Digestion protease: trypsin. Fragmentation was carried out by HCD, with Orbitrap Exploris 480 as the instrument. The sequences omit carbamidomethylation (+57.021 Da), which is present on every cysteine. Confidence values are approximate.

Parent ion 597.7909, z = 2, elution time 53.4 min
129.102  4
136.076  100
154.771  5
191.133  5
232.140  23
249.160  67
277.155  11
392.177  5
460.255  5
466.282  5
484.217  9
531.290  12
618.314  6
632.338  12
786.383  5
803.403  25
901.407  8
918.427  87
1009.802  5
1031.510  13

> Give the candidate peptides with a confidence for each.
YLDGNTALDGR
Confidence: 0.99
Not ruled out: none

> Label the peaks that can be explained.
232.140 y(2), 460.255 y(4), 531.290 y(5), 632.338 y(6), 803.403 y(8), 918.427 y(9), 1031.510 y(10), 277.155 b(2), 392.177 b(3), 786.383 y(8)-17, 901.407 y(9)-17, 249.160 a(2), 136.076 immonium Y

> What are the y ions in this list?
y2, y4, y5, y6, y8, y9 and y10.